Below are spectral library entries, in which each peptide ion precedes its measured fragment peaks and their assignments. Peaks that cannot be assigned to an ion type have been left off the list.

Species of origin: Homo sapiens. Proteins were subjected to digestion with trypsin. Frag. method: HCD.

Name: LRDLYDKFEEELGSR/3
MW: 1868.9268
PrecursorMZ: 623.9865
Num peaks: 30
102.056 45 imm E
120.081 627 imm F
136.076 121 imm Y
175.119 125 y1
244.130 83 int(DK)
249.123 94 int(FE-CO)
253.166 77 b2-NH3
270.192 55 b2
277.118 100 int(FE)
319.173 321 y3
385.220 99 b3
432.257 343 y4
498.304 170 b4
517.278 284 b8-H2O++
526.282 206 b8++
547.779 116 y9++
561.300 450 y5
590.804 145 b9++
617.981 78 precursor-H2O+++
633.372 60 a5
655.326 49 b10++
661.368 385 b5
672.332 61 y6-H2O
690.342 765 y6
719.848 46 b11++
776.395 940 b6
801.376 146 y7-H2O
819.386 999 y7
904.491 389 b7
966.455 563 y8
How sure: 99%